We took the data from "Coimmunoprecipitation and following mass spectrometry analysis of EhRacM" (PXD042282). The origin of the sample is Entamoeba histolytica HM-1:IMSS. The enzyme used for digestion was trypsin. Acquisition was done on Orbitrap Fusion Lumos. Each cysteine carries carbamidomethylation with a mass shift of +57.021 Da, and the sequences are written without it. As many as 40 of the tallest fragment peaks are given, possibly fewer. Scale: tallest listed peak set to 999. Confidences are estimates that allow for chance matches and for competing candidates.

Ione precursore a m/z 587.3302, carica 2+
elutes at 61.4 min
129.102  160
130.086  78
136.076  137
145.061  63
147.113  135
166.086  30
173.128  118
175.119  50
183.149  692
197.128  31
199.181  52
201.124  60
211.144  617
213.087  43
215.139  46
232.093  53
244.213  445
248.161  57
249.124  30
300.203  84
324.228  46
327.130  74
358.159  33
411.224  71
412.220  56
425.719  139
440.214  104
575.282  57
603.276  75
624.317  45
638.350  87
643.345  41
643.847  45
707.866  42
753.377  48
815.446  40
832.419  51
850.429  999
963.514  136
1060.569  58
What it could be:
1. LPIPDNLYTK (almost certain, 99%)
PTMs: none | Precursor mass error: +1.5 ppm | Share of listed intensity explained: 73% | Bond coverage: 8 of 9 | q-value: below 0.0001 | From protein: Alanine--tRNA ligase (EHI_198790, C4LWS5) | Residues: 496-505 | Organism: Entamoeba histolytica | Precursor neutral mass: 1172.646 Da
Peak identities:
129.102  160 <y1-H2O>
130.086  78 <y1-NH3>
136.076  137 <imm Y>
145.061  63 <n/a>
147.113  135 <y1>
166.086  30 <n/a>
173.128  118 <n/a>
175.119  50 <n/a>
183.149  692 <a2>
197.128  31 <n/a>
199.181  52 <n/a>
201.124  60 <n/a>
211.144  617 <b2>
213.087  43 <internal-PD>
215.139  46 <n/a>
232.093  53 <n/a>
244.213  445 <n/a>
248.161  57 <y2>
249.124  30 <n/a>
300.203  84 <n/a>
324.228  46 <b3>
327.130  74 <internal-PDN>
358.159  33 <n/a>
411.224  71 <y3>
412.220  56 <n/a>
425.719  139 <y7++>
440.214  104 <internal-IPDN>
575.282  57 <n/a>
603.276  75 <internal-PDNLY>
624.317  45 <n/a>
638.350  87 <y5>
643.345  41 <n/a>
643.847  45 <n/a>
707.866  42 <n/a>
753.377  48 <y6>
815.446  40 <n/a>
832.419  51 <y7-H2O>
850.429  999 <y7>
963.514  136 <y8>
1060.569  58 <y9>